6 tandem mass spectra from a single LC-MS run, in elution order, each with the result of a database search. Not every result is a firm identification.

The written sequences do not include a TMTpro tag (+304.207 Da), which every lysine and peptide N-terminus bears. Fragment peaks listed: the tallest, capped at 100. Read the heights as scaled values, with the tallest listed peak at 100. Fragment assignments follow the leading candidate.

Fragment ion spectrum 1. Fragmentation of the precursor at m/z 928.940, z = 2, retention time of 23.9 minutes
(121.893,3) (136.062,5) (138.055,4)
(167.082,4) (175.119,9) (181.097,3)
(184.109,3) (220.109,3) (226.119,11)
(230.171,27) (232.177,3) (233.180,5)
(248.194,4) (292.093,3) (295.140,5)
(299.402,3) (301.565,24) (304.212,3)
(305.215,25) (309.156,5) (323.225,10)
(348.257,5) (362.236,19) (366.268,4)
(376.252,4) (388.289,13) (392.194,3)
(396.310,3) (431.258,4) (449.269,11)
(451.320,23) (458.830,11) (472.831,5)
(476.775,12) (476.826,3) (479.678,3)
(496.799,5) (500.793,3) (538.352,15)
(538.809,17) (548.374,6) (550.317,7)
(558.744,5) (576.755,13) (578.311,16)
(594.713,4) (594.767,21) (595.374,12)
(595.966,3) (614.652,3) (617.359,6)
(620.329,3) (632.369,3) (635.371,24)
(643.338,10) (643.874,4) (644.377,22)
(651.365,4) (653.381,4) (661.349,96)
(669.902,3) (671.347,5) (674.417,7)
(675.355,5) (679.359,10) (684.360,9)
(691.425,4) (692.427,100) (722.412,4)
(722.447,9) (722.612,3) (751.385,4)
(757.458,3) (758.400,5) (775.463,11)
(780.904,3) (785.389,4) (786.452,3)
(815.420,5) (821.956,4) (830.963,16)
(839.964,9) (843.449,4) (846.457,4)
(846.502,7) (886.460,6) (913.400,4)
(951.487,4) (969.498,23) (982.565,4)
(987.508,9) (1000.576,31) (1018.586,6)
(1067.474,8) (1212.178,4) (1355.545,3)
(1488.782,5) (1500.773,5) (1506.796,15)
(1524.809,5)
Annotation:
| m/z | ion |
|---|---|
| 451.32 | y1 +K |
| 538.35 | y2 +S |
| 595.37 | y3 +G |
| 692.43 | y4 +P |
| 362.24 | b1 +G |
| 449.27 | b2 +S |
| 578.31 | b3 +E |
| 913.40 | b6 +T[+79.9663]PG |
| 674.42 | y4-18 |
| 775.46 | y5-98 |
| 846.50 | y6-98 |
| 1000.58 | y8-98 |
| 500.79 | y8-98^2 |
| 431.26 | b2-18 |
| 661.35 | b4-98 |
| 758.40 | b5-98 |
| 815.42 | b6-98 |
| 886.46 | b7-98 |
| 1067.47 | b8-98 |
| 550.32 | a3 |
| 226.12 | int PGA |
| 305.22 | whole tag |
Potential peptides:
1) GSET[+79.9663]PGAT[+79.9663]PGSK: very strong, 99%
Modified residues: phosphorylation on T4 and phosphorylation on T8
Bond coverage: 8 of 11
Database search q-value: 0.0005
Protein: Splicing factor 3B subunit 1 (Sf3b1, Q99NB9)

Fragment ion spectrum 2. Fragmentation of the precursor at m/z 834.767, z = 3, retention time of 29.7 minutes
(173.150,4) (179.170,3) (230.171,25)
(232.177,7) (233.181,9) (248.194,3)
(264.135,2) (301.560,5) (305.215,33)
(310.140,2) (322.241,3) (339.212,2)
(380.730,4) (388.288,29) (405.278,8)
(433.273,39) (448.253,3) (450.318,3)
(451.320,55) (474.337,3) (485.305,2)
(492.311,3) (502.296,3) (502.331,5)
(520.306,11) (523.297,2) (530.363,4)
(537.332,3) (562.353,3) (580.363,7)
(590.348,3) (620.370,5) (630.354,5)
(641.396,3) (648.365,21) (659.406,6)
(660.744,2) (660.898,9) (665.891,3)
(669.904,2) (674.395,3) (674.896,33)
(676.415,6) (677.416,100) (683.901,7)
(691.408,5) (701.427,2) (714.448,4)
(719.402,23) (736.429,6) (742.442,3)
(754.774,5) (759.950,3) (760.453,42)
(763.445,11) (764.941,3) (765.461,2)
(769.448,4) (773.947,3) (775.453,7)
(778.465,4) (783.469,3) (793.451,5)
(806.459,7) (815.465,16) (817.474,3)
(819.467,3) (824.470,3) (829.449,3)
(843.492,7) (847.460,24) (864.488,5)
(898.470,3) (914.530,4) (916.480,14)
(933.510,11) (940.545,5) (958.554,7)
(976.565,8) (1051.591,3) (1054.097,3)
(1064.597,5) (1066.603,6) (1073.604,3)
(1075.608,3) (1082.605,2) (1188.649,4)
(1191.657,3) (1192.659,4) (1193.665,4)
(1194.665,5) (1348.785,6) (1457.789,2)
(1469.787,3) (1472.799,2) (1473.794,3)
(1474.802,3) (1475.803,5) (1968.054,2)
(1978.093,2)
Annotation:
| m/z | ion |
|---|---|
| 451.32 | y1 +K |
| 580.36 | y2 +E |
| 677.42 | y3 +P |
| 339.21 | y3^2 |
| 433.27 | b1 +Q |
| 520.31 | b2 +S |
| 648.37 | b3 +Q |
| 719.40 | b4 +A |
| 847.46 | b5 +Q |
| 562.35 | y2-18 |
| 659.41 | y3-18 |
| 760.45 | y4-98 |
| 380.73 | y4-98^2 |
| 958.55 | y6-98 |
| 502.30 | b2-18 |
| 630.35 | b3-18 |
| 829.45 | b5-18 |
| 916.48 | b6-98 |
| 1348.79 | b7-98 |
| 674.90 | b7-98^2 |
| 773.95 | b9-98^2 |
| 405.28 | a1 |
| 492.31 | a2 |
| 620.37 | a3 |
| 691.41 | a4 |
| 819.47 | a5 |
| 530.36 | int KP |
| 305.22 | whole tag |
Potential peptides:
1) QSQAQS[+79.9663]KPTT[+79.9663]PEK: strong, 95%
Modified residues: phosphorylation on S6 and phosphorylation on T10
Bond coverage: 8 of 12
Protein: Brefeldin A-inhibited guanine nucleotide-exchange protein 2 (Arfgef2, A2A5R2)

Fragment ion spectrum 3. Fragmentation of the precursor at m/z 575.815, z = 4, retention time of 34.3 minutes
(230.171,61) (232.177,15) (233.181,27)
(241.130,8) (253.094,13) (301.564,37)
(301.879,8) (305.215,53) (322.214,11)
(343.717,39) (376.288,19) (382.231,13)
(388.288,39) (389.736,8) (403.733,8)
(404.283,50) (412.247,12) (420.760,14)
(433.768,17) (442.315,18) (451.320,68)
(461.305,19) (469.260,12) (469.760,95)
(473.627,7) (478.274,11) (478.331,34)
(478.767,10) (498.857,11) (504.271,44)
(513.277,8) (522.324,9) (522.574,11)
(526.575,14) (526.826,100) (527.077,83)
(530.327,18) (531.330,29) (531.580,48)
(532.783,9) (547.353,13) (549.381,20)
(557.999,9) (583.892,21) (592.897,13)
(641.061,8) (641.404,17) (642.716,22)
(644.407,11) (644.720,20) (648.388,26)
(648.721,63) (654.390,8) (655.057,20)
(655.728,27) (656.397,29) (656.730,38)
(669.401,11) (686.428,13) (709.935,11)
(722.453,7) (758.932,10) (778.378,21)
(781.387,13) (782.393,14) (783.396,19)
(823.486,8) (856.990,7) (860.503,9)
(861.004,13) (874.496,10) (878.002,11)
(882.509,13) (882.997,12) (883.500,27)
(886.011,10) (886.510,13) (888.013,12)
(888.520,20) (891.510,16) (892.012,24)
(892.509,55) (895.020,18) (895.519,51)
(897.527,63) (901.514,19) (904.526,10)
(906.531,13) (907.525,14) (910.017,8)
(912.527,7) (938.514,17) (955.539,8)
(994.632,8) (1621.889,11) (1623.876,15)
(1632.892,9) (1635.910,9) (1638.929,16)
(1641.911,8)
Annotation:
| m/z | ion |
|---|---|
| 451.32 | y1 +K |
| 442.32 | y2^2 +K |
| 498.86 | y3^2 +L |
| 549.38 | y4^2 +T |
| 404.28 | b1 +V |
| 461.31 | b2 +G |
| 583.89 | y5-98^2 |
| 641.40 | y6-98^2 |
| 709.94 | y7-98^2 |
| 530.33 | b3-98 |
| 686.43 | b4-98 |
| 343.72 | b4-98^2 |
| 823.49 | b5-98 |
| 412.25 | b5-98^2 |
| 938.51 | b6-98 |
| 469.76 | b6-98^2 |
| 376.29 | a1 |
| 305.22 | whole tag |
Potential peptides:
1) VGS[+79.9663]RHDS[+79.9663]TLKK: weak, 50%
2) VGS[+79.9663]RHDST[+79.9663]LKK: weak, 50%
The doubt is over which residue is modified.
Protein: Monocarboxylate transporter 2 (Slc16a7, O70451)

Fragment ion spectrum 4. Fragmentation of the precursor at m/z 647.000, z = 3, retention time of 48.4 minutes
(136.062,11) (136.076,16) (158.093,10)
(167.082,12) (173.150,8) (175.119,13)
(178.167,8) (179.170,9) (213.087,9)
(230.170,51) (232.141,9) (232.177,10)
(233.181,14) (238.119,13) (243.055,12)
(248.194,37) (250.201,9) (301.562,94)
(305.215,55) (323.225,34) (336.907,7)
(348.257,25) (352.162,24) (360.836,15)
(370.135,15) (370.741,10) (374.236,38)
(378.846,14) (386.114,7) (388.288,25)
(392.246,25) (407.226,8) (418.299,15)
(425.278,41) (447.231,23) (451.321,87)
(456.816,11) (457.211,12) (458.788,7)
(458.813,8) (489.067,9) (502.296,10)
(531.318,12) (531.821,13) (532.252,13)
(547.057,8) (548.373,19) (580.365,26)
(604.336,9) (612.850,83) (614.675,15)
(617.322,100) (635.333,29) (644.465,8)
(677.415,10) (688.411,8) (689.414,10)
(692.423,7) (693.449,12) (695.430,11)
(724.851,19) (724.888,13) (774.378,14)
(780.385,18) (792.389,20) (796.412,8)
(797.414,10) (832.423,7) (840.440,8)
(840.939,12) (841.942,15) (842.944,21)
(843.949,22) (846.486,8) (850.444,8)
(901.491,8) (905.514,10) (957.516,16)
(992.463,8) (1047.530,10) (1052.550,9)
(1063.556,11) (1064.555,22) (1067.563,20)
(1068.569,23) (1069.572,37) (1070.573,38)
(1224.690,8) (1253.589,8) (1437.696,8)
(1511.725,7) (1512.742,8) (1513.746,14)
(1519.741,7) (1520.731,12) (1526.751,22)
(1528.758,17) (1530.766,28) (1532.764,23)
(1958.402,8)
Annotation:
| m/z | ion |
|---|---|
| 451.32 | y1 +K |
| 580.37 | y2 +E |
| 693.45 | y3 +L |
| 425.28 | y4^2 +R |
| 531.32 | y6^2 +PD |
| 1224.69 | y7 +Y |
| 612.85 | y7^2 |
| 604.34 | y7-17^2 |
| 502.30 | b2-98 |
| 617.32 | b3-98 |
| 780.39 | b4-98 |
| 992.46 | b6-98 |
| 532.25 | int YPDR |
| 136.08 | immonium Y |
| 305.22 | whole tag |
| 531.82 | y6^2+i |
Potential peptides:
1) S[+79.9663]QDYPDRLEK: very strong, 99%
Modified residues: phosphorylation on S1
Bond coverage: 6 of 9
Protein: Regulating synaptic membrane exocytosis protein 1 (Rims1, Q99NE5)

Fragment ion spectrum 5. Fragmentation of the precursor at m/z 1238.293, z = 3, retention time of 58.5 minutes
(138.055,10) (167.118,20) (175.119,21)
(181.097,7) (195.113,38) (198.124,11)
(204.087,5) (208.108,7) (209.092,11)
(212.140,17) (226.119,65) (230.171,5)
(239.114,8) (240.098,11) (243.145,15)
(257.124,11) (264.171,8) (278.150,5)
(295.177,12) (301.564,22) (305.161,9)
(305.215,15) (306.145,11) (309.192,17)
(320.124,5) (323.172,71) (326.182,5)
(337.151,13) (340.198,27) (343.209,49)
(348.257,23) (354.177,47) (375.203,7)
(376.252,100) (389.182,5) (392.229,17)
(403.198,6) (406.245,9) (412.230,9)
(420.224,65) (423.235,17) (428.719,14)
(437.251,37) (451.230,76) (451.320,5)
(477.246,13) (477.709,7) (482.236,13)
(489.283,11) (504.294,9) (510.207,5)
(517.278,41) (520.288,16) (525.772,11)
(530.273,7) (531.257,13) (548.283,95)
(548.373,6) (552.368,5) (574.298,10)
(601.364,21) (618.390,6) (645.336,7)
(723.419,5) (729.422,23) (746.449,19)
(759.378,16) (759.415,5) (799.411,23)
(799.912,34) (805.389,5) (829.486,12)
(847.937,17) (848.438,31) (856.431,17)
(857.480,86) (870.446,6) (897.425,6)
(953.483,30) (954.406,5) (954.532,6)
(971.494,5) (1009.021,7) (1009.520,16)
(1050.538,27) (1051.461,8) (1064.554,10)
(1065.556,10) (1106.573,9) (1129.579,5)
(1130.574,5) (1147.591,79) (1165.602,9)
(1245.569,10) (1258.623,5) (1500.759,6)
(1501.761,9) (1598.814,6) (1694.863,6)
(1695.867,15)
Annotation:
| m/z | ion |
|---|---|
| 175.12 | y1 +R |
| 343.21 | y3 +PA |
| 510.21 | y4 +S[+79.9663] |
| 954.41 | y8 |
| 477.71 | y8^2 |
| 1051.46 | y9 +P |
| 1245.57 | y11 +PP |
| 376.25 | b1 +A |
| 601.36 | b3 +PQ |
| 729.42 | b4 +Q |
| 857.48 | b5 +Q |
| 954.53 | b6 +P |
| 326.18 | y3-17 |
| 412.23 | y4-98 |
| 759.38 | y7-98 |
| 856.43 | y8-98 |
| 428.72 | y8-98^2 |
| 953.48 | y9-98 |
| 477.25 | y9-98^2 |
| 1050.54 | y10-98 |
| 525.77 | y10-98^2 |
| 1147.59 | y11-98 |
| 574.30 | y11-98^2 |
| 1500.76 | y14-98 |
| 799.41 | y15-98^2 |
| 1694.86 | y16-98 |
| 847.94 | y16-98^2 |
| 1009.02 | y19-98^2 |
| 348.26 | a1 |
| 829.49 | a5 |
| 323.17 | int QPP |
| 354.18 | int PQQ |
| 420.22 | int QPPP |
| 451.23 | int QQPP |
| 482.24 | int PQQQ |
| 517.28 | int PPPPQ |
| 548.28 | int PPPQQ |
| 645.34 | int PPPQQP |
| 305.22 | whole tag |
| 799.91 | y15-98^2+i |
| 848.44 | y16-98^2+i |
| 1009.52 | y19-98^2+i |
| 1501.76 | y14-98+i |
Potential peptides:
1) APQQQPPPQQPPPPQPPPQQPPPPPSYS[+79.9663]PAR: very strong, 98%
Modified residues: phosphorylation on S28
Bond coverage: 11 of 30
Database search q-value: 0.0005
Protein: Heterogeneous nuclear ribonucleoprotein U-like protein 1 (Hnrnpul1, Q8VDM6)

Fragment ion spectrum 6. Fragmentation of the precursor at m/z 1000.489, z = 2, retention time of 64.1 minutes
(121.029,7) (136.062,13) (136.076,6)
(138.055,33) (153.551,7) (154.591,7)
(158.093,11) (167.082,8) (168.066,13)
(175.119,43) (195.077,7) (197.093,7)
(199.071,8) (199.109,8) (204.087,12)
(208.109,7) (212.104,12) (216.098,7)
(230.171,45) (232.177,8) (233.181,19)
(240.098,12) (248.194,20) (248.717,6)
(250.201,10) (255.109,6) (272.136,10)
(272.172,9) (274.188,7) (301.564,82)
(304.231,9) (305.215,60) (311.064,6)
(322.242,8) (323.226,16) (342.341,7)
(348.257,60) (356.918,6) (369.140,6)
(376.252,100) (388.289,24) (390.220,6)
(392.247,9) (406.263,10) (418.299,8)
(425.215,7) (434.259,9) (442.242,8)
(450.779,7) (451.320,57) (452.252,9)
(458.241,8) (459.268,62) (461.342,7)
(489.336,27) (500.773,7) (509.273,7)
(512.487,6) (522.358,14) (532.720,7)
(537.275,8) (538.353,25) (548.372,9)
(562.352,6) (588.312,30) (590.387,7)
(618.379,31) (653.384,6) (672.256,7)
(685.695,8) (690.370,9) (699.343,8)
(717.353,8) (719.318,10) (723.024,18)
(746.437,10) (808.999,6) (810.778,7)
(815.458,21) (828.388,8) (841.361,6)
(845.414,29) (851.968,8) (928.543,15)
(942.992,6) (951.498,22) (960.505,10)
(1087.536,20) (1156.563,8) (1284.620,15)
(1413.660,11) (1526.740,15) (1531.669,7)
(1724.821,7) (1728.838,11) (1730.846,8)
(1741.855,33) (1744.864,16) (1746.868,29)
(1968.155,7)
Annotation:
| m/z | ion |
|---|---|
| 175.12 | y1 +R |
| 459.27 | y4 +GLN |
| 588.31 | y5 +E |
| 717.35 | y6 +E |
| 845.41 | y7 +Q |
| 1087.54 | y9 +IE |
| 376.25 | b1 +A |
| 489.34 | b2 +I |
| 618.38 | b3 +E |
| 746.44 | b4 +Q |
| 158.09 | y1-17 |
| 272.14 | y2-17 |
| 442.24 | y4-17 |
| 699.34 | y6-18 |
| 828.39 | y7-17 |
| 1156.56 | y10-98 |
| 1284.62 | y11-98 |
| 1413.66 | y12-98 |
| 1526.74 | y13-98 |
| 815.46 | b5-98 |
| 928.54 | b6-98 |
| 348.26 | a1 |
| 461.34 | a2 |
| 590.39 | a3 |
| 951.50 | parent-98^2 |
| 305.22 | whole tag |
Potential peptides:
1) AIEQS[+79.9663]IEQEEGLNR: very strong, 99%
Modified residues: phosphorylation on S5
Bond coverage: 10 of 13
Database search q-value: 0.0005
Protein: Syntaxin-1B (Stx1b, P61264)

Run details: Sample origin: Mus musculus. Experimental condition: material: brain. The protein sample was treated with trypsin for digestion. How were the spectra acquired? On Q Exactive HF, using HCD.